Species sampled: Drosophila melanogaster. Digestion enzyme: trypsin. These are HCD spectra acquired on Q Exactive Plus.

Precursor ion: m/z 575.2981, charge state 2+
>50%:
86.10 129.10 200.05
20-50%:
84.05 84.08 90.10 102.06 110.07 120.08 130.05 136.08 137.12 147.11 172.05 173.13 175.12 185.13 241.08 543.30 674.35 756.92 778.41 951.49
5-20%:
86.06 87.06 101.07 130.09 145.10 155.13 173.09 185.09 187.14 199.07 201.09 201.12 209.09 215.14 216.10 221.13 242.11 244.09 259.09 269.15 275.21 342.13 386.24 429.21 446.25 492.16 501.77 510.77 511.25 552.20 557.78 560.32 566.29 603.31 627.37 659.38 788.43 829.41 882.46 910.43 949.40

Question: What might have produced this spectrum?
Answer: (ac)-SELNM(ox)ELKK, very high, 98%

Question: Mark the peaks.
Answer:
mz,ion
84.05,immonium E-H2O
84.08,immonium K-NH3
86.10,immonium L/I
87.06,immonium N
102.06,a1
129.10,y1-H2O
130.05,b1
130.09,y1-NH3
147.11,y1
241.08,b2-H2O
259.09,b2
275.21,y2
446.25,y7(2+)
501.77,y8-H2O(2+)
510.77,y8(2+)
543.30,parent-CH4SO(2+)
566.29,parent-H2O(2+)
778.41,y6